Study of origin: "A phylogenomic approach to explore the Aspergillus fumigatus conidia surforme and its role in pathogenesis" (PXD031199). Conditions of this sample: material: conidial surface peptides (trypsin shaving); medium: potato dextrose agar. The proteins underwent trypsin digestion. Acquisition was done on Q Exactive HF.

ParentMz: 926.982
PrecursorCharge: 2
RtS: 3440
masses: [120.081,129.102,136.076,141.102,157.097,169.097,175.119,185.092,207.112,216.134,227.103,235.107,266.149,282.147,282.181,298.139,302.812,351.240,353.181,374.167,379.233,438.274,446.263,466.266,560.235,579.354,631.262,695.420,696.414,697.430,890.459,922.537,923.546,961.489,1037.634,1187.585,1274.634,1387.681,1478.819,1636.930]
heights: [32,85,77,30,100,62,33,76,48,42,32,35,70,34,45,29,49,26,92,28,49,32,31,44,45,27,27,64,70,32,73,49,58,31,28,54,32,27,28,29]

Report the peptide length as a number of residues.
It contains 18 residues.

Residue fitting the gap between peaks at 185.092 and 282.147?
The residue matching the gap of 97.055 is proline (P), residue mass 97.053.

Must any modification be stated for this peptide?
No.

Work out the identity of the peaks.
446.263,y_4
890.459,y_8
961.489,y_9
1187.585,y_11
1274.634,y_12
185.092,b_2
282.147,b_3
353.181,b_4
466.266,b_5
579.354,b_6
129.102,y_1-H2O
157.097,a_2
438.274,a_5
266.149,internal PPA
282.181,internal PAI
298.139,internal PEA
379.233,internal PPAI
560.235,internal PEFAD
120.081,imm F

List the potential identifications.
SPPAILSPEAPEFADALK
Reliability: 0.90

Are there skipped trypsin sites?
There are none.